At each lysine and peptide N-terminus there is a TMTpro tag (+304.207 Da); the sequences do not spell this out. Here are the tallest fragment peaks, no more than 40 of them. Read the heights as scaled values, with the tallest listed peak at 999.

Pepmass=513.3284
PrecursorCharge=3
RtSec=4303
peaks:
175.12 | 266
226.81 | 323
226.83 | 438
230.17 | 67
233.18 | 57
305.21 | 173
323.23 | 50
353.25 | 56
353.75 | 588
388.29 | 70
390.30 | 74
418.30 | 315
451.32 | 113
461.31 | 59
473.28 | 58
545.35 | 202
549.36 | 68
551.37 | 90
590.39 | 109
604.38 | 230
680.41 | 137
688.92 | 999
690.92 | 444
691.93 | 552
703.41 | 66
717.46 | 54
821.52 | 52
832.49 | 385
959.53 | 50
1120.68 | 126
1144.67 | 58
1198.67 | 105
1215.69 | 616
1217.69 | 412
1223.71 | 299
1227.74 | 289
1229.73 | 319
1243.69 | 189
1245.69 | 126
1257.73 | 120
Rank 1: LWLDVKR
Certainty: near certain
Alternative assignments: nothing close
Modified residues: only the fixed ones
Elemental formula: C60[13C]14H122N14[15N]4O16
Theoretical neutral mass: 1536.9637 Da
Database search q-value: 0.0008
Observed mass: 1536.963 Da
Order taken from the database: V5-K6
Explained peaks: 175.12 y(1), 305.21 tag ion, 353.75 y(3)++, 390.30 a(1), 418.30 b(1), 590.39 y(2)-NH3, 604.38 b(2), 717.46 b(3), 821.52 y(4), 832.49 b(4), 1120.68 y(6)

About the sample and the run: Enzyme used for proteolysis: trypsin. Acquisition was done on Orbitrap Fusion Lumos.